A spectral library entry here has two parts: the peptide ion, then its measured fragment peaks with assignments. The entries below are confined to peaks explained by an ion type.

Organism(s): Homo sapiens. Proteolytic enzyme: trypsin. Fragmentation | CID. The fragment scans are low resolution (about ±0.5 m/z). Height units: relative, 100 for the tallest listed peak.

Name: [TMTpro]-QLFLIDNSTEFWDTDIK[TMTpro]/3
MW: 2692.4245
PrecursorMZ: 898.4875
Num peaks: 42
433.35 8 b1
451.37 100 y1
452.35 13 y1 M+1
546.42 8 b2
547.28 4 b2 M+1
564.45 56 y2
565.45 12 y2 M+1
618.56 14 b8++
660.09 12 b9-H2O++
679.49 21 y3
680.47 8 y3 M+1
693.48 14 b3
694.45 8 b3 M+1
724.67 56 b10-H2O++
733.66 17 b10++
762.60 5 y4-H2O
780.56 24 y4
781.59 9 y4 M+1
806.80 32 b11++
877.52 17 y5-H2O
919.67 44 b5
920.64 24 b5 M+1
1008.33 48 b14++
1034.73 12 b6
1035.75 7 b6 M+1
1063.71 7 y6-H2O
1065.90 39 b15++
1081.71 23 y6
1082.66 17 y6 M+1
1122.44 84 b16++
1148.74 9 b7
1149.77 4 b7 M+1
1228.81 8 y7
1229.77 7 y7 M+1
1235.86 8 b8
1236.85 6 b8 M+1
1336.90 6 b9
1337.92 4 b9 M+1
1465.91 19 b10
1466.92 19 b10 M+1
1613.02 14 b11
1614.09 13 b11 M+1
Posterior probability: 0.99

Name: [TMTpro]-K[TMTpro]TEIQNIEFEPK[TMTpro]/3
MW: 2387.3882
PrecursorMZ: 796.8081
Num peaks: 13
451.39 61 y1
548.48 100 y2
549.45 15 y2 M+1
661.93 42 b6++
677.51 16 y3
718.60 61 b7++
775.85 62 y10++
783.06 78 b8++
824.68 30 y4
856.76 48 b9++
921.17 76 b10++
953.67 27 y5
969.84 39 b11++
Posterior probability: 0.99

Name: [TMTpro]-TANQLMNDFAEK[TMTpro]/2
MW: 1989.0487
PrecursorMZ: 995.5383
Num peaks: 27
406.32 9 b1
451.40 45 y1
580.47 16 y2
591.38 8 b3
651.51 18 y3
719.42 20 b4
798.61 58 y4
832.57 28 b5
833.65 10 b5 M+1
913.64 15 y5
963.72 100 b6
986.85 37 precursor-H2O++
1027.69 24 y6
1077.73 21 b7
1140.66 8 y7-H2O
1158.75 29 y7
1192.68 95 b8
1193.76 14 b8 M+1
1271.81 19 y8
1339.90 15 b9
1399.92 8 y9
1410.88 16 b10
1513.98 12 y10
1522.91 9 b11-NH3
1539.91 34 b11
1540.99 10 b11 M+1
1584.94 10 y11
Posterior probability: 0.99

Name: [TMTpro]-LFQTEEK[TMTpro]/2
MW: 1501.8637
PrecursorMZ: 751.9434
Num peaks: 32
390.35 23 a1
418.40 75 b1
419.41 10 b1 M+1
451.44 46 y1
537.50 6 a2
562.49 4 y2-H2O
565.48 30 b2
566.41 5 b2 M+1
580.44 34 y2
581.32 4 y2 M+1
665.47 4 a3
691.42 4 y3-H2O
693.56 37 b3
694.53 7 b3 M+1
709.53 27 y3
710.61 4 y3 M+1
743.19 41 precursor-H2O++
776.47 6 b4-H2O
792.52 4 y4-H2O
794.64 15 b4
810.54 43 y4
811.56 7 y4 M+1
920.60 12 y5-H2O
921.61 14 y5-NH3
923.66 34 b5
924.56 6 b5 M+1
938.64 28 y5
939.80 6 y5 M+1
1052.71 33 b6
1053.62 10 b6 M+1
1085.72 100 y6
1086.67 17 y6 M+1
Posterior probability: 0.95